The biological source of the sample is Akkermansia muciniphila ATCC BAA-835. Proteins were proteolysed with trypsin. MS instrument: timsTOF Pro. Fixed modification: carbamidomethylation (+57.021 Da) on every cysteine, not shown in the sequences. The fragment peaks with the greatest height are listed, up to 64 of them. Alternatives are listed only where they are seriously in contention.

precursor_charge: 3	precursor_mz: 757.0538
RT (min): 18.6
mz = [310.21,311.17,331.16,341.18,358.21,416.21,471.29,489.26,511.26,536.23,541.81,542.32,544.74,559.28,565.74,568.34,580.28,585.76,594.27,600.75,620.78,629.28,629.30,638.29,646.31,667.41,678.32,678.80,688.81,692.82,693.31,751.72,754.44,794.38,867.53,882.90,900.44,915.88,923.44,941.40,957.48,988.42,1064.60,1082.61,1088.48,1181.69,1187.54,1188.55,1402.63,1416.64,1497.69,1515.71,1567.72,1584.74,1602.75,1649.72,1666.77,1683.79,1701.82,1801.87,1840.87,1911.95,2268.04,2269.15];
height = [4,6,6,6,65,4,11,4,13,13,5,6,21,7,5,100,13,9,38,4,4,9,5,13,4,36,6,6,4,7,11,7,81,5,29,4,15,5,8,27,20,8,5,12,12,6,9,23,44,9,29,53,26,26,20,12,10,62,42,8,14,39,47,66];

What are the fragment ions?
358.21: y3 +PNK, 471.29: y4 +I, 568.34: y5 +P, 667.41: y6 +V, 754.44: y7 +S, 867.53: y8 +L, 1082.61: y10 +SQ, 541.81: y10 2+, 1181.69: y11 +V, 511.26: b5, 941.40: b9, 1088.48: b10 +F, 544.74: b10 2+, 1187.54: b11 +V, 594.27: b11 2+, 1402.63: b13 +SQ, 1515.71: b14 +L, 1602.75: b15 +S, 1701.82: b16 +V, 1911.95: b18 +PI, 341.18: y3-NH3, 1064.60: y10-H2O, 580.28: b6-H2O, 536.23: b10-NH3 2+, 585.76: b11-NH3 2+, 629.28: b12-NH3 2+, 693.31: b13-NH3 2+, 1497.69: b14-H2O, 1584.74: b15-H2O, 1683.79: b16-H2O, 2269.15: precursor, 310.21: internal-VPI, 416.21: internal-SQLS, 542.32: y10 2+ M+1

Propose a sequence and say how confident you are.
1. GREPASNNDFVSQLSVPIPNK	99%

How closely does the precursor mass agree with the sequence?
Theory gives m/z 757.0572; the error is then -4.5 ppm.